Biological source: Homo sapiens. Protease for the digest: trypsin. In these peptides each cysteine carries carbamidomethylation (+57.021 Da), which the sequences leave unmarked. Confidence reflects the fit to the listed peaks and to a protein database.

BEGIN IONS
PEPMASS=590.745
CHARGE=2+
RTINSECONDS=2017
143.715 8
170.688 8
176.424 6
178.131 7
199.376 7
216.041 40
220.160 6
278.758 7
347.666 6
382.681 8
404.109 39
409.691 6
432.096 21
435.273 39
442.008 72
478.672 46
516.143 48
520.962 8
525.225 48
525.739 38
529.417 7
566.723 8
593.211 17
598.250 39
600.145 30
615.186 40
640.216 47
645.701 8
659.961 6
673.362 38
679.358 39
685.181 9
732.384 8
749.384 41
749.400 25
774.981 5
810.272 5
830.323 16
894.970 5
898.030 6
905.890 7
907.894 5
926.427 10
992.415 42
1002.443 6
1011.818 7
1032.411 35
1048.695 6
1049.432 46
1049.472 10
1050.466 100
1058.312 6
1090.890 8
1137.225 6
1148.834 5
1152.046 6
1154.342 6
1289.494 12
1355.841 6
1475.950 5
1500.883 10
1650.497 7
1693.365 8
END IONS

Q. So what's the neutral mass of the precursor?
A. (m/z − 1.00728) × 2 = 1179.475 Da.

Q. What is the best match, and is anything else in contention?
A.
  MGY(+79.97)ANEFLR	0.98

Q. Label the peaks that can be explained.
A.
216.041  Y(ph) immonium
404.109  a(3)
432.096  b(3)
435.273  y(3)
525.225  y(8)^2
600.145  b(5)-17
749.400  y(6)
992.415  y(7)
1032.411  y(8)-17
1049.432  y(8)